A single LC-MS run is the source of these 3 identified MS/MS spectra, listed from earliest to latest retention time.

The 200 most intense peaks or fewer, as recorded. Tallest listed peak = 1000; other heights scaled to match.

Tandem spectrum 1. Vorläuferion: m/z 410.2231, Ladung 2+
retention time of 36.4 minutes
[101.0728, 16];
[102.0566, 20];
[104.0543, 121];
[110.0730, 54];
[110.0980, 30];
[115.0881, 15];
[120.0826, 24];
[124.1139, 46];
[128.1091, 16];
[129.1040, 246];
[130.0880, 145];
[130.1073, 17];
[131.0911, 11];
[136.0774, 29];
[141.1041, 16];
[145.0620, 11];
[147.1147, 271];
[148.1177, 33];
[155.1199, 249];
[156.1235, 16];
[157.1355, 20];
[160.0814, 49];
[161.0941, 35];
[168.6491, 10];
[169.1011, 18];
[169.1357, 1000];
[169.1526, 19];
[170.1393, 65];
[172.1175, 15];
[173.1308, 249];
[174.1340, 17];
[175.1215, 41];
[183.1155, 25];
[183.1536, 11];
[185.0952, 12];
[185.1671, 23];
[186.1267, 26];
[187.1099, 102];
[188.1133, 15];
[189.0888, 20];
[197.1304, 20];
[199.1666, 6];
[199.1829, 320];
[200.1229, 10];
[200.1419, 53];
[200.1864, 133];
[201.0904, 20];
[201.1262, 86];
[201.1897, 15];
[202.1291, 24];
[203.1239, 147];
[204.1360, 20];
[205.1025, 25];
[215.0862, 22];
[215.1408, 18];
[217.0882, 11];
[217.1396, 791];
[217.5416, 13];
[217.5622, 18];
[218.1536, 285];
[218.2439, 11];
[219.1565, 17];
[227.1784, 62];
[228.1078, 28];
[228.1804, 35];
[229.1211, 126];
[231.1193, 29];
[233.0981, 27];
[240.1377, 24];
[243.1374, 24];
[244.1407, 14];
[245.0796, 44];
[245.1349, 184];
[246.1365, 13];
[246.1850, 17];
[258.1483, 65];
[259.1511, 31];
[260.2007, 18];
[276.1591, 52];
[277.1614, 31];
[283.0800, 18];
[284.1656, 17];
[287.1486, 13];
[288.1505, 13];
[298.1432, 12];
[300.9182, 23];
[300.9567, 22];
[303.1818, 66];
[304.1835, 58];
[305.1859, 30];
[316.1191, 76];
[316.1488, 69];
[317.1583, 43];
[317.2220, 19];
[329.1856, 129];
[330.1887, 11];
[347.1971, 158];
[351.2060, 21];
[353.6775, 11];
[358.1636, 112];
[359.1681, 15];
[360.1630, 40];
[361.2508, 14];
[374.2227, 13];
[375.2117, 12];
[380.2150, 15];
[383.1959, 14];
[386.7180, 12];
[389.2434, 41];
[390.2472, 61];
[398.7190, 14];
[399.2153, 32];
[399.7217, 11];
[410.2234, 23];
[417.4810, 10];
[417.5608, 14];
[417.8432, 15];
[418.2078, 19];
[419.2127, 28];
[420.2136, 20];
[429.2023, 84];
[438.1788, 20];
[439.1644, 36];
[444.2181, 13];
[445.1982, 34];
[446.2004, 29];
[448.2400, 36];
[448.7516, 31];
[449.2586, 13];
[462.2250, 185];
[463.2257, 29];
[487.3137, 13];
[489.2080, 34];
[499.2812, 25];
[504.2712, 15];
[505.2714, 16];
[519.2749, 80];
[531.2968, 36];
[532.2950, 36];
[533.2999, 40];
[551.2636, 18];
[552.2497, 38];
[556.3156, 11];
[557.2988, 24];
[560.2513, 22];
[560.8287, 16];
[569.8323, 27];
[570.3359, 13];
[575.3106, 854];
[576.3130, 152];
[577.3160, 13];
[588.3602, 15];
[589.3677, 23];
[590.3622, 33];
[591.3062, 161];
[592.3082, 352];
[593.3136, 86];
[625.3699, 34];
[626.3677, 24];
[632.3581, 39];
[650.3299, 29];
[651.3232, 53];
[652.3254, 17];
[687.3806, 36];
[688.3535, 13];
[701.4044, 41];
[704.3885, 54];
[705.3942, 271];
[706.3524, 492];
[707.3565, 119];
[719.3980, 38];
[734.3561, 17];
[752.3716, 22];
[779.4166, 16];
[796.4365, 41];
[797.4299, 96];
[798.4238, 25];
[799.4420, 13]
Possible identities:
1. LMLDEAK: near certain
Elemental formula: C35H62N8O12S
Bonds covered: 6 of 6
Ion assignments:
147.1147: y(1)
218.1536: y(2)
347.1971: y(3)
462.2250: y(4)
575.3106: y(5)
706.3524: y(6)
353.6775: y(6) 2+
245.1349: b(2)
129.1040: y(1)-H2O
130.0880: y(1)-NH3
200.1419: y(2)-H2O
201.1262: y(2)-NH3
329.1856: y(3)-H2O
444.2181: y(4)-H2O
445.1982: y(4)-NH3
557.2988: y(5)-H2O
217.1396: a(2)
410.2234: prec 2+
316.1191: int DEA
358.1636: int LDE
360.1630: int MLD
429.2023: int LDEA
489.2080: int MLDE
102.0566: immonium E
104.0543: immonium M
130.1073: y(1)-H2O isotope
131.0911: y(1)-NH3 isotope
148.1177: y(1) isotope
202.1291: y(2)-NH3 isotope
219.1565: y(2) isotope
246.1365: b(2) isotope
330.1887: y(3)-H2O isotope
359.1681: int LDE isotope
463.2257: y(4) isotope
576.3130: y(5) isotope
577.3160: y(5) 2nd isotope
707.3565: y(6) isotope

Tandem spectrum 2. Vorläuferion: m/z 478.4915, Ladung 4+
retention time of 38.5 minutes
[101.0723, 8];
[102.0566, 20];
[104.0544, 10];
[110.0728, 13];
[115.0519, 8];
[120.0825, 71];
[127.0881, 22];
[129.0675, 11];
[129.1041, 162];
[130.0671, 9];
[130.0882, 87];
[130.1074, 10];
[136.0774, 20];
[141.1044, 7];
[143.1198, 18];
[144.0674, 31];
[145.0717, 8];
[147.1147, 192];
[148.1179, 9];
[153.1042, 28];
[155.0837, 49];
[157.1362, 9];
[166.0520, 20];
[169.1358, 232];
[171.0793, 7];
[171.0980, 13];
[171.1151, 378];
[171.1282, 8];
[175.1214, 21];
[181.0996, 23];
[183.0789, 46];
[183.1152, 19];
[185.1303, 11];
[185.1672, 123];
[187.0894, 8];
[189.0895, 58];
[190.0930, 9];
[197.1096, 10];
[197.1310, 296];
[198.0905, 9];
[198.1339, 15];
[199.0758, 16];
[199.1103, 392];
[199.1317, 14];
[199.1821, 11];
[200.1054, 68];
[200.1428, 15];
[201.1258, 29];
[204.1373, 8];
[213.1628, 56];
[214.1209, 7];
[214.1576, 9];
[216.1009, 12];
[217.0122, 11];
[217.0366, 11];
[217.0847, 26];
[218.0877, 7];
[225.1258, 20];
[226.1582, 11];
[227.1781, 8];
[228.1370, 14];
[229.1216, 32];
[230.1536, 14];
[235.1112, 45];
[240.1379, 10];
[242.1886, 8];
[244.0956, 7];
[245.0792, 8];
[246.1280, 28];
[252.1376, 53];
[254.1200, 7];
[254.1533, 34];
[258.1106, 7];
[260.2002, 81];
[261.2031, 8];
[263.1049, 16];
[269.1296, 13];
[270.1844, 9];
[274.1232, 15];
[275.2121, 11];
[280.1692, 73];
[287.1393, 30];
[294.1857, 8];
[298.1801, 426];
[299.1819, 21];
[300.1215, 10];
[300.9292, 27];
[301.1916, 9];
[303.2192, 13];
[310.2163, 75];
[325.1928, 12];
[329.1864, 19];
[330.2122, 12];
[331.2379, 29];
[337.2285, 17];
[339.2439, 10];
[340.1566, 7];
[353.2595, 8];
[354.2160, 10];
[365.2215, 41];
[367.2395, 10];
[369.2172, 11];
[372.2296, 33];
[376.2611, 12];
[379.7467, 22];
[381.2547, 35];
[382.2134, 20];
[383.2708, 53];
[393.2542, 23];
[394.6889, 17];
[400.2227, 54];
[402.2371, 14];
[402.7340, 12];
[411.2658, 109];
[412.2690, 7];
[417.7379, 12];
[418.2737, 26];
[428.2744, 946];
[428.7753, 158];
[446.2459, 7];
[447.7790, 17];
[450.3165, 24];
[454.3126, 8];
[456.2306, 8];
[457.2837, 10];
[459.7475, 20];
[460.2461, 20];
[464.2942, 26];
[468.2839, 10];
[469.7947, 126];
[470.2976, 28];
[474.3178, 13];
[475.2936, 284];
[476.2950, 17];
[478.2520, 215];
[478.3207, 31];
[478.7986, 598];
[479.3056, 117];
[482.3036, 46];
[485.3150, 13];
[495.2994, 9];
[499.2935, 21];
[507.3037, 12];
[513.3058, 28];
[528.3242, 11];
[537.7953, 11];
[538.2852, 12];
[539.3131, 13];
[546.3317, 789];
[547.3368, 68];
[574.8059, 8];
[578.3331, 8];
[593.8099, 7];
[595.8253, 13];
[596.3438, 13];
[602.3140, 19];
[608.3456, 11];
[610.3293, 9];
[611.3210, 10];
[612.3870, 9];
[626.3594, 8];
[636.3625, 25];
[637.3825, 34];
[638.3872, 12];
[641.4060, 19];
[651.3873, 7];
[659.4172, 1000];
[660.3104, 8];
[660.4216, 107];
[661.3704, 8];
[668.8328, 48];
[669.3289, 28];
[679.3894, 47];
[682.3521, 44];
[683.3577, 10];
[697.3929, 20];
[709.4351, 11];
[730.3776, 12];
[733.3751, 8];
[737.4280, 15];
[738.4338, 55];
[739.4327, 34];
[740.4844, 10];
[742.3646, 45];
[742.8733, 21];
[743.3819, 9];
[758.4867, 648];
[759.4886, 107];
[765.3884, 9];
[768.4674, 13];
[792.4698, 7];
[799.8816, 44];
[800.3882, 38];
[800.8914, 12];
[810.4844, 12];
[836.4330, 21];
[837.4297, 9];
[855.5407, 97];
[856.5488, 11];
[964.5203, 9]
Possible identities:
1. AQLDFDEQKAEEMTKK: very likely
Elemental formula: C81H131N21O30S
Bonds covered: 12 of 15
Protein match: Signal recognition particle protein (ffh, A0A2R8A0P3)
Location: 308-323
Ion assignments:
147.1147: y(1)
275.2121: y(2)
376.2611: y(3)
507.3037: y(4)
254.1533: y(4) 2+
765.3884: y(6)
836.4330: y(7)
964.5203: y(8)
611.3210: y(10) 2+
668.8328: y(11) 2+
742.3646: y(12) 2+
799.8816: y(13) 2+
200.1054: b(2)
129.1041: y(1)-H2O
130.0882: y(1)-NH3
537.7953: y(9)-H2O 2+
538.2852: y(9)-NH3 2+
602.3140: y(10)-H2O 2+
660.3104: y(11)-NH3 2+
183.0789: b(2)-NH3
101.0723: immonium Q
102.0566: immonium E
104.0544: immonium M
120.0825: immonium F
130.1074: y(1)-H2O isotope
148.1179: y(1) isotope
669.3289: y(11) 2+ isotope
800.3882: y(13) 2+ isotope
800.8914: y(13) 2+ 2nd isotope
837.4297: y(7) isotope

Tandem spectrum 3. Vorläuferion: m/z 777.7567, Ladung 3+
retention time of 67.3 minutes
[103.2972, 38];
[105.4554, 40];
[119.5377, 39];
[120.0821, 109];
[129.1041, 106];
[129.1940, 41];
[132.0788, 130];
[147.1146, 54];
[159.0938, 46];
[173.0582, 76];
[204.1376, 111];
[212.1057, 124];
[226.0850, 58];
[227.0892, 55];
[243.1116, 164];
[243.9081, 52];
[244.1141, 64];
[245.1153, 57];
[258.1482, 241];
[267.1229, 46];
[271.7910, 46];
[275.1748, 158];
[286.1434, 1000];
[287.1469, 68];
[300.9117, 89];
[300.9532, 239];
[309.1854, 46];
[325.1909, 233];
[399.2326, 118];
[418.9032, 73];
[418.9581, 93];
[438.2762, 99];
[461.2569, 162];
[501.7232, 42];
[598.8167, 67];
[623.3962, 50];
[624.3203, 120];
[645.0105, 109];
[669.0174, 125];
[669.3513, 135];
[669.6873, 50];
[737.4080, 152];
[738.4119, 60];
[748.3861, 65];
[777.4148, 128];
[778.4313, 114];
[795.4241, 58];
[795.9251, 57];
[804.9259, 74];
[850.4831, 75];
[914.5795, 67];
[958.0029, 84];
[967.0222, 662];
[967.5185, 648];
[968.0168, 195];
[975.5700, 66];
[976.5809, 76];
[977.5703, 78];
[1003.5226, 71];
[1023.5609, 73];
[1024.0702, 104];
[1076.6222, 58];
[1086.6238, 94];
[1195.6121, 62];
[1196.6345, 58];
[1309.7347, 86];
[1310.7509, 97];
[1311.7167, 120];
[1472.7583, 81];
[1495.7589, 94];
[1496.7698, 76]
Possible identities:
1. DGLLPNLLGKDTEDILYWAGK: near certain
Elemental formula: C107H167N25O33
Bonds covered: 13 of 20
Ion assignments:
147.1146: y(1)
204.1376: y(2)
275.1748: y(3)
461.2569: y(4)
624.3203: y(5)
737.4080: y(6)
850.4831: y(7)
1195.6121: y(10)
1495.7589: y(13)
748.3861: y(13) 2+
804.9259: y(14) 2+
967.0222: y(17) 2+
1023.5609: y(18) 2+
173.0582: b(2)
286.1434: b(3)
399.2326: b(4)
129.1041: y(1)-H2O
958.0029: y(17)-H2O 2+
258.1482: a(3)
212.1057: int PN
325.1909: int LPN
438.2762: int LLPN
623.3962: int PNLLGK
159.0938: immonium W
287.1469: b(3) isotope
738.4119: y(6) isotope
967.5185: y(17) 2+ isotope
968.0168: y(17) 2+ 2nd isotope
1024.0702: y(18) 2+ isotope
1496.7698: y(13) isotope

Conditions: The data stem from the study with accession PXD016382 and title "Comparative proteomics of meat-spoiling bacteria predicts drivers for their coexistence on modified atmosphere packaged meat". Recorded for this sample: material: bacterial cells; medium: meat simulation medium; time: exponential growth phase. Protease for the digest: trypsin. Setup: Q Exactive HF-X, HCD.